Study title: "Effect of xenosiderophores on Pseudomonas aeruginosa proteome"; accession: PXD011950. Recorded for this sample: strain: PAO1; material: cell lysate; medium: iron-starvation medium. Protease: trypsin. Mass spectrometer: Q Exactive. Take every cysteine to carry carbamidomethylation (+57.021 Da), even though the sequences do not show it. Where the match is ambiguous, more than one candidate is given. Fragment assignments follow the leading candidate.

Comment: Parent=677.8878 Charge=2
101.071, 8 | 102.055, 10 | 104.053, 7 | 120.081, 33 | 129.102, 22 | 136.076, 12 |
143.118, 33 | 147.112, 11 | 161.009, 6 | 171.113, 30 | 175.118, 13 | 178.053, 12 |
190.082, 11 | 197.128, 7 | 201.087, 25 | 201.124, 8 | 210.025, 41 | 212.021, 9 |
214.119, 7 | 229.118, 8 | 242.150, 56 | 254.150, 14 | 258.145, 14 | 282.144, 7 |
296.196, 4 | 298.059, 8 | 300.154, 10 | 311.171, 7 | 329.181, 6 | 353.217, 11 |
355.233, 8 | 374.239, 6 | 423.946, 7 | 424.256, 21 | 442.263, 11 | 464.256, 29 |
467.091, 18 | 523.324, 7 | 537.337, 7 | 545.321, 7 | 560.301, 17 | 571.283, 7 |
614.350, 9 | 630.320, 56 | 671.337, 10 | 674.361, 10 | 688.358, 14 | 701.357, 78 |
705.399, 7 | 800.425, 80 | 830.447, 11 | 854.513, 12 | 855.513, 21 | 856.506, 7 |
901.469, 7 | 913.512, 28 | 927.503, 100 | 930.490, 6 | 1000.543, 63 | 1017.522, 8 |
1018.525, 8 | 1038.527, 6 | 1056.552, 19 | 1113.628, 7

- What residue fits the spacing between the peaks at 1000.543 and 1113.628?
  Gap: 113.085 | Match: leucine or isoleucine (L/I) | Residue mass: 113.084

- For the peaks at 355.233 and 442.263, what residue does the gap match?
  The residue mass of serine (S) is 87.032, which matches the gap of 87.030.

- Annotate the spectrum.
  [(175.12, "y1 +R"), (630.32, "y6"), (701.36, "y7 +A"), (800.43, "y8 +V"), (913.51, "y9 +L"), (1000.54, "y10 +S"), (1113.63, "y11 +L"), (171.11, "b2 +GL"), (242.15, "b3 +A"), (355.23, "b4 +L"), (442.26, "b5 +S"), (424.26, "b5-H2O"), (537.34, "b6-H2O"), (143.12, "a2"), (201.09, "internal AE"), (201.12, "internal LS"), (102.06, "E immonium")]

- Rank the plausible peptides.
  1. GLALSLVAPAEASR, probability 99%

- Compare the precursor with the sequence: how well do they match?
  From the calculated m/z, 677.8881, an error of -0.4 ppm follows.